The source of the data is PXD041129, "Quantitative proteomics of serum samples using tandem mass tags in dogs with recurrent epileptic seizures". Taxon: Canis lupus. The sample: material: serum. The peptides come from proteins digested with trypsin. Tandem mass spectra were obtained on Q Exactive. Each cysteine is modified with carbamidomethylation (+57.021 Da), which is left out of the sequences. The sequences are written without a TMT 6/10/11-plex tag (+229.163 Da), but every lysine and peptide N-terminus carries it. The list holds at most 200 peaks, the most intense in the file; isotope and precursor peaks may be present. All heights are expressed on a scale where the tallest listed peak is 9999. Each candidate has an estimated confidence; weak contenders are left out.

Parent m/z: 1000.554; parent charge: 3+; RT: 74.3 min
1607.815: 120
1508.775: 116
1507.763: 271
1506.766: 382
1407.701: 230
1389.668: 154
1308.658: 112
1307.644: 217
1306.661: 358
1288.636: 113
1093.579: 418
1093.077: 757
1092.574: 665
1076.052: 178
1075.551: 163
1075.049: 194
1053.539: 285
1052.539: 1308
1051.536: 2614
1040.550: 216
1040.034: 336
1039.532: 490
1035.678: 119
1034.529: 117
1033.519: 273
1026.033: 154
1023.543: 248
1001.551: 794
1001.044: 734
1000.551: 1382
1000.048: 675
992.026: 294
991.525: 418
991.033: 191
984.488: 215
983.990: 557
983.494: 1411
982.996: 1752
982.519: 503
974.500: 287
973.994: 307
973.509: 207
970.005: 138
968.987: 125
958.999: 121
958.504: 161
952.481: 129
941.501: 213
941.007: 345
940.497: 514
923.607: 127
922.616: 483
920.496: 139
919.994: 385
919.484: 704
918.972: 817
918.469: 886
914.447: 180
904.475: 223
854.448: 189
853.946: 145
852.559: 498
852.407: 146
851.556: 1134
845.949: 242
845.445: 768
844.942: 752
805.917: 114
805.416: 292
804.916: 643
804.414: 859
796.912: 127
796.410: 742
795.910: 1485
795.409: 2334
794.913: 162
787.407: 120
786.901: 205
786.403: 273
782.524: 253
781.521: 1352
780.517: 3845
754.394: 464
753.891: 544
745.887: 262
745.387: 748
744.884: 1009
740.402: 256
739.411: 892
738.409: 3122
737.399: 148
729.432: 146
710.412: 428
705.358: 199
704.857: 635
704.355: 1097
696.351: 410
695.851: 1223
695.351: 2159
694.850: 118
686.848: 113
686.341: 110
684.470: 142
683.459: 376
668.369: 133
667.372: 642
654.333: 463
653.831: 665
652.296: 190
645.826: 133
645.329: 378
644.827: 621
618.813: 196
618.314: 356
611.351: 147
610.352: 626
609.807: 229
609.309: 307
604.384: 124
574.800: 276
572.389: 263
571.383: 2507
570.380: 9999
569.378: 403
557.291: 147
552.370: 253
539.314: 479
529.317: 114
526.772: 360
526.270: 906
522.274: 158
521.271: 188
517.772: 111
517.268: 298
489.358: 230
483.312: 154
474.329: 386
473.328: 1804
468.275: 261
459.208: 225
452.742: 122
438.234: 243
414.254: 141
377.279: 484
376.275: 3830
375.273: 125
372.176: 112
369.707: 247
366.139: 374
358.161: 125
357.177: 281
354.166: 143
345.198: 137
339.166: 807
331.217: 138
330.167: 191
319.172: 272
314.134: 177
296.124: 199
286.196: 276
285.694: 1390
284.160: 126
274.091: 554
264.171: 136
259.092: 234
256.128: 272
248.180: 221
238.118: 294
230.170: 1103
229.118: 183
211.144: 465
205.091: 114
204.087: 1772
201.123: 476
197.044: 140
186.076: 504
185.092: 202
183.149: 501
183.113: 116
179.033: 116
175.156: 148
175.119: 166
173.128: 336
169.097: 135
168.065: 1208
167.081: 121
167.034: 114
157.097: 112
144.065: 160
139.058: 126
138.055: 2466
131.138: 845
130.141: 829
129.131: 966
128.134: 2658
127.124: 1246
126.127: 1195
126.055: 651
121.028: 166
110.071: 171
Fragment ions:
m/z 376.275: y1 +K
m/z 473.328: y2 +P
m/z 570.380: y3 +P
m/z 285.694: y3(2+)
m/z 683.459: y4 +L
m/z 780.517: y5 +P
m/z 851.556: y6 +A
m/z 1035.678: y8 +LA
m/z 331.217: b1 +T
m/z 468.275: b2 +H
m/z 539.314: b3 +A
m/z 610.352: b4 +A
m/z 667.372: b5 +G
m/z 738.409: b6 +A
m/z 369.707: b6(2+)
m/z 1051.536: b9 +PSE
m/z 526.270: b9(2+)
m/z 574.800: b10(2+) +P
m/z 618.314: b11(2+) +S
m/z 1306.661: b12 +A
m/z 653.831: b12(2+)
m/z 1407.701: b13 +T
m/z 704.355: b13(2+)
m/z 1506.766: b14 +V
m/z 753.891: b14(2+)
m/z 1607.815: b15 +T
m/z 804.414: b15(2+)
m/z 853.946: b16(2+) +V
m/z 918.469: b17(2+) +E
m/z 982.996: b18(2+) +E
m/z 1039.532: b19(2+) +L
m/z 1075.049: b20(2+) +A
m/z 552.370: y3-18
m/z 904.475: b8-18
m/z 452.742: b8-18(2+)
m/z 1033.519: b9-18
m/z 517.268: b9-18(2+)
m/z 609.309: b11-18(2+)
m/z 1288.636: b12-18
m/z 644.827: b12-18(2+)
m/z 695.351: b13-18(2+)
m/z 744.884: b14-18(2+)
m/z 795.409: b15-18(2+)
m/z 844.942: b16-18(2+)
m/z 973.994: b18-18(2+)
m/z 710.412: a6
m/z 1023.543: a9
m/z 1000.551: precursor(3+)
m/z 157.097: internal PS-28
m/z 167.081: internal PS-18
m/z 169.097: internal AP
m/z 173.128: internal TV-28
m/z 183.113: internal TV-18
m/z 183.149: internal PL-28
m/z 185.092: internal PS
m/z 201.123: internal TV
m/z 211.144: internal PL
m/z 229.118: internal VE
m/z 238.118: internal APS-18
m/z 256.128: internal APS
m/z 259.092: internal EE
m/z 296.124: internal PSE-18
m/z 314.134: internal PSE
m/z 330.167: internal TVE
m/z 354.166: internal EEL-18
m/z 357.177: internal PSAT
m/z 358.161: internal VEE
m/z 372.176: internal EEL
m/z 459.208: internal TVEE
m/z 557.291: internal PSATVT
m/z 110.071: imm(H)
m/z 230.170: cleaved tag
m/z 126.127: tag reporter
m/z 127.124: tag reporter
m/z 128.134: tag reporter
m/z 129.131: tag reporter
m/z 130.141: tag reporter
m/z 131.138: tag reporter
m/z 286.196: y3(2+) isotope
m/z 377.279: y1 isotope
m/z 474.329: y2 isotope
m/z 517.772: b9-18(2+) isotope
m/z 526.772: b9(2+) isotope
m/z 571.383: y3 isotope
m/z 572.389: y3 2nd isotope
m/z 609.807: b11-18(2+) isotope
m/z 611.351: b4 isotope
m/z 618.813: b11(2+) isotope
m/z 645.329: b12-18(2+) isotope
m/z 645.826: b12-18(2+) 2nd isotope
m/z 654.333: b12(2+) isotope
m/z 668.369: b5 isotope
m/z 695.851: b13-18(2+) isotope
m/z 696.351: b13-18(2+) 2nd isotope
m/z 704.857: b13(2+) isotope
m/z 705.358: b13(2+) 2nd isotope
m/z 739.411: b6 isotope
m/z 745.387: b14-18(2+) isotope
m/z 745.887: b14-18(2+) 2nd isotope
m/z 754.394: b14(2+) isotope
m/z 781.521: y5 isotope
m/z 782.524: y5 2nd isotope
m/z 795.910: b15-18(2+) isotope
m/z 796.410: b15-18(2+) 2nd isotope
m/z 796.912: b15-18(2+) 3rd isotope
m/z 804.916: b15(2+) isotope
m/z 805.416: b15(2+) 2nd isotope
m/z 805.917: b15(2+) 3rd isotope
m/z 845.445: b16-18(2+) isotope
m/z 845.949: b16-18(2+) 2nd isotope
m/z 852.559: y6 isotope
m/z 854.448: b16(2+) isotope
m/z 918.972: b17(2+) isotope
m/z 974.500: b18-18(2+) isotope
m/z 983.494: b18(2+) isotope
m/z 983.990: b18(2+) 2nd isotope
m/z 984.488: b18(2+) 3rd isotope
m/z 1034.529: b9-18 isotope
m/z 1040.034: b19(2+) isotope
m/z 1052.539: b9 isotope
m/z 1053.539: b9 2nd isotope
m/z 1075.551: b20(2+) isotope
m/z 1076.052: b20(2+) 2nd isotope
m/z 1507.763: b14 isotope
m/z 1508.775: b14 2nd isotope
Proposed sequence: THAAGAPSEPSATVTVEELAAPLPPK, 99%
Calculated mass: 2998.6381 Da; Intensity explained: 78%; Bond coverage: 23 of 25; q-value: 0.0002; From protein: Alpha-1-B glycoprotein (A1BG, A0A8I3MIF9); Order not shown by the fragments: P7-E9